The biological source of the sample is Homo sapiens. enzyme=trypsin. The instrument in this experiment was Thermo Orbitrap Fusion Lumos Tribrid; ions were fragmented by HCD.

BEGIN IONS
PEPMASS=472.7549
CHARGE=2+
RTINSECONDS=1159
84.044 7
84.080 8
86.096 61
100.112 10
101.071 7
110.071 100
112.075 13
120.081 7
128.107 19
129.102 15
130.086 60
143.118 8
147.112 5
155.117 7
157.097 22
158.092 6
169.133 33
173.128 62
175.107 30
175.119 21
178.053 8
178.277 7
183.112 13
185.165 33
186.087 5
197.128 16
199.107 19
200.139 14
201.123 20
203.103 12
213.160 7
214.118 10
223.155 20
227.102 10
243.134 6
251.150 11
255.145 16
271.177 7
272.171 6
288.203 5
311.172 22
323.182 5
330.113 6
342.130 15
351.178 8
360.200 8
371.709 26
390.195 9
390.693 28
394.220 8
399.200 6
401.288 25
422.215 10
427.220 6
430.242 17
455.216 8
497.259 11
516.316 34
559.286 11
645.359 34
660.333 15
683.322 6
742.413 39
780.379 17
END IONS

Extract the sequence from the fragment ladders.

Precursor at m/z 472.7549 and 2+, hence neutral mass 943.495 Da.

For the y series, read from the C-terminus and start from water plus a proton (19.018):
y1 175.119: +156.101 = R
y2 288.203: +113.084 = L/I
y3 401.288: +113.085 = L/I
y4 516.316: +115.028 = D
y5 645.359: +129.043 = E
y6 742.413: +97.054 = P
The last y ion falls 202.09 short of MH+, which corresponds to perhaps A + M, or T + T (order unknown)

The steps fix <202.09>PEDLLR, where a mass stands for residues that they leave open. Read L as L or I.

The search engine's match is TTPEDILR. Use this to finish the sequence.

202.09: TT, 202.095 by calculation
Total: 943.497 Da calculated, 943.495 Da from the precursor.

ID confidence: secure, 99%
Ion assignments: 84.044 is imm E-H2O; 86.096 is imm L/I; 158.092 is y1-NH3; 175.107 is a2; 175.119 is y1; 203.103 is b2; 271.177 is y2-NH3; 288.203 is y2; 323.182 is y5++; 342.130 is PED internal; 371.709 is y6++; 401.288 is y3; 455.216 is PEDI internal; 516.316 is y4; 645.359 is y5; 742.413 is y6